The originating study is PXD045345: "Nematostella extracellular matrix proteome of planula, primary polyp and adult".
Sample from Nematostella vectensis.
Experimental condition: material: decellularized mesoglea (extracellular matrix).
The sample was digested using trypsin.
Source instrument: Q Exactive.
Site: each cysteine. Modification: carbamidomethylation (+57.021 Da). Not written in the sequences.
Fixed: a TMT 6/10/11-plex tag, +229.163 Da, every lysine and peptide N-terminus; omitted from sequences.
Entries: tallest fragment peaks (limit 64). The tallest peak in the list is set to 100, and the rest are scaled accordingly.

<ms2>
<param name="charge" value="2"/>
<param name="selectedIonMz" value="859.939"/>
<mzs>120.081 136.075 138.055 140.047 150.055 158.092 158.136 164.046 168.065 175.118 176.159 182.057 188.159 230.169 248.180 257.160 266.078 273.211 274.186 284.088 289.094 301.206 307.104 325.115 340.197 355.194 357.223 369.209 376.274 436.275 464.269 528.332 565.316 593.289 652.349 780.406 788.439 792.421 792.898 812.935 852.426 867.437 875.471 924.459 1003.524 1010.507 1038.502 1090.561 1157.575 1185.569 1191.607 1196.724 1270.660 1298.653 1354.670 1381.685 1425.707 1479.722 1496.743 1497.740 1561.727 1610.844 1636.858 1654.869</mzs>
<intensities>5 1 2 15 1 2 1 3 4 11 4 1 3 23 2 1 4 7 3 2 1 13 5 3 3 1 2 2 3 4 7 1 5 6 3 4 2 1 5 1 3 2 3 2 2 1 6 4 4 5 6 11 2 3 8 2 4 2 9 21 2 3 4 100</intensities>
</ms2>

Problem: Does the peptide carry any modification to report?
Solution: Yes, oxidation on M11.

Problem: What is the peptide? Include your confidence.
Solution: AYTSQSGNFLM[Oxidation]VR [0.99]

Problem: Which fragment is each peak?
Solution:
m/z 120.081: F immonium
m/z 136.075: Y immonium
m/z 158.092: y1-NH3
m/z 175.118: y1
m/z 230.169: intact tag
m/z 257.160: y2-NH3
m/z 273.211: a1
m/z 274.186: y2
m/z 301.206: b1
m/z 357.223: y3-CH4SO
m/z 436.275: a2
m/z 464.269: b2
m/z 565.316: b3
m/z 652.349: b4
m/z 780.406: b5
m/z 788.439: y7-CH4SO
m/z 867.437: b6
m/z 875.471: y8-CH4SO
m/z 924.459: b7
m/z 1003.524: y9-CH4SO
m/z 1010.507: a8
m/z 1038.502: b8
m/z 1090.561: y10-CH4SO
m/z 1157.575: a9
m/z 1185.569: b9
m/z 1191.607: y11-CH4SO
m/z 1270.660: a10
m/z 1298.653: b10
m/z 1354.670: y12-CH4SO
m/z 1381.685: b11-CH4SO